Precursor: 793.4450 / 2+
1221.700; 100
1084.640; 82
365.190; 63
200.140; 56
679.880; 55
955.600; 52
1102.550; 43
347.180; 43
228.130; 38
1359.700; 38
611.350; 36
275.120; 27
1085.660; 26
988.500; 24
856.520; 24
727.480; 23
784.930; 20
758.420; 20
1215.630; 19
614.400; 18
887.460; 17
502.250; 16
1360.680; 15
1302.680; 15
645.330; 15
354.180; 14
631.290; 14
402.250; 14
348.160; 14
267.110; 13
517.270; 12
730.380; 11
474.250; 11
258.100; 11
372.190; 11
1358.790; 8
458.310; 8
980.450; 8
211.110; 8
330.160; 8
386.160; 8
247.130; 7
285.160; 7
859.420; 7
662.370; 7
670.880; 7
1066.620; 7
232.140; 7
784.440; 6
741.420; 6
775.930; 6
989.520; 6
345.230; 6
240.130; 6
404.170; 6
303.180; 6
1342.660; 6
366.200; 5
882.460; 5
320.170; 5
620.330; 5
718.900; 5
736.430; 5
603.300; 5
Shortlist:
  NLHHEVELGVLLGR [0.99]
PTMs: none | Precursor mass error: +1.1 ppm | Matched intensity: 62% | Cleavages seen: 11 of 13 | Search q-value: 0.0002 | Source protein: Oxaloacetate tautomerase FAHD1, mitochondrial (Fahd1, Q6AYQ8) | Residues: 64-77 | Measured neutral mass: 1584.875 Da
Assignments:
- 200.140: a2
- 211.110: b2-NH3
- 228.130: b2
- 232.140: y2
- 267.110: internal HE
- 345.230: y3
- 347.180: b3-H2O
- 348.160: b3-NH3
- 365.190: b3
- 386.160: internal HHE-H2O
- 404.170: internal HHE
- 458.310: y4
- 502.250: b4
- 603.300: a5
- 611.350: y11++
- 614.400: y6
- 631.290: b5
- 670.880: y12-H2O++
- 679.880: y12++
- 727.480: y7
- 736.430: y13++
- 784.440: prec-H2O++
- 784.930: prec-NH3++
- 856.520: y8
- 859.420: b7
- 955.600: y9
- 1066.620: y10-H2O
- 1084.640: y10
- 1221.700: y11

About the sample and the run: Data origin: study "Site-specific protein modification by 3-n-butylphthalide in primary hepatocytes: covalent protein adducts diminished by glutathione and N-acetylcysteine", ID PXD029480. Taxon: Rattus norvegicus. The proteins had been digested by trypsin. Instrument used: Q Exactive HF-X.